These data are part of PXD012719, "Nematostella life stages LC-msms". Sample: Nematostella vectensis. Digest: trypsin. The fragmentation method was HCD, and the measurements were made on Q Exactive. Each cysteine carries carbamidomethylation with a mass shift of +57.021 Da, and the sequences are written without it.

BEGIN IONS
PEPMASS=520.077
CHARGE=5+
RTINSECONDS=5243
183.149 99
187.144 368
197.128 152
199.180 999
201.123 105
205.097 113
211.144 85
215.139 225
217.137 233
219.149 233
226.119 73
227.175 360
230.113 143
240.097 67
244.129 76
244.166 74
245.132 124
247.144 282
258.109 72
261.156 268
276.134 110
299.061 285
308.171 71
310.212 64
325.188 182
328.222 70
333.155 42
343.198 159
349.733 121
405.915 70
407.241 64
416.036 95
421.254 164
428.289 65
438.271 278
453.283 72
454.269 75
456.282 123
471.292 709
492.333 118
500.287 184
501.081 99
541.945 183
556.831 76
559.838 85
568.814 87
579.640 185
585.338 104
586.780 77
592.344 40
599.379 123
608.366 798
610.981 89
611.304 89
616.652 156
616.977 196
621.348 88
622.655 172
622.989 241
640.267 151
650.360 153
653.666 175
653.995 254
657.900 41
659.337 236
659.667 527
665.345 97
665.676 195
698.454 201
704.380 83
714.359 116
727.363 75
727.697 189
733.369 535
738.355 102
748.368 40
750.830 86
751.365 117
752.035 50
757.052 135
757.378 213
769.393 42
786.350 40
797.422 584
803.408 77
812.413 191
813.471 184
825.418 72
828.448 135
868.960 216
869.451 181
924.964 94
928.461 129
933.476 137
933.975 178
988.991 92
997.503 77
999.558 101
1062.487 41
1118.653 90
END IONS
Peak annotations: 199.180 is a2, 227.175 is b2, 230.113 is TAG internal, 244.129 is y2-NH3, 261.156 is y2, 276.134 is AGF internal, 310.212 is b3-H2O, 325.188 is PLN internal, 328.222 is b3, 333.155 is GFQ internal, 343.198 is DVK internal, 349.733 is y6++, 407.241 is y7++, 428.289 is a5, 438.271 is b5-H2O, 453.283 is y4-H2O, 454.269 is y4-NH3, 456.282 is b5, 471.292 is y4, 500.287 is y8++, 541.945 is y13+++, 568.814 is y9++, 579.640 is y14+++, 585.338 is b6-H2O, 599.379 is y5, 622.655 is y15+++, 622.989 is y15+++ isotope, 665.345 is y16+++, 665.676 is y16+++ isotope, 698.454 is y6, 704.380 is y11++, 714.359 is y17+++, 733.369 is y18+++, 757.052 is y19+++, 803.408 is y13-H2O++, 812.413 is y13++, 813.471 is y7, 868.960 is y14++, 924.964 is y15-NH3++, 933.476 is y15++, 933.975 is y15++ isotope, 988.991 is y16-NH3++, 997.503 is y16++, 999.558 is y8
Proposed sequence: LLTAGFQELSERDHWDVKPLNK
Conf.: confident
PTMs: none | Elemental formula: C117H182N32O35 | Monoisotopic mass: 2595.3445 Da | Share of listed intensity explained: 48% | Species: Nematostella vectensis